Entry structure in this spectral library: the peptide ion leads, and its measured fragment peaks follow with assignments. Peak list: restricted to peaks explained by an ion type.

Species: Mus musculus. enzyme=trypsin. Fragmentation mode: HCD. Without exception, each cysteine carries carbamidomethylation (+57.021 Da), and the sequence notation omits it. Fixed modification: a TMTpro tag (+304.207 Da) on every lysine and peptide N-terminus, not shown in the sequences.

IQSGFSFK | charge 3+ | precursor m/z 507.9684
```
120.08 (100) (imm F);
207.11 (22) (internal-FS-CO);
217.10 (3) (internal-FS-H2O);
235.11 (6) (internal-FS);
299.70 (5) (y2(2+));
305.21 (4) (whole tag);
390.30 (4) (a1);
418.30 (18) (b1);
451.32 (62) (y1);
546.36 (16) (b2);
598.39 (32) (y2);
633.39 (10) (b3);
667.41 (3) (y3-H2O);
672.40 (4) (b4-H2O);
673.38 (3) (b4-NH3);
685.42 (34) (y3);
690.41 (51) (b4);
809.48 (6) (a5);
832.49 (3) (y4);
837.48 (14) (b5);
906.50 (10) (b6-H2O);
924.51 (7) (b6)
```
Chance of being right: 99%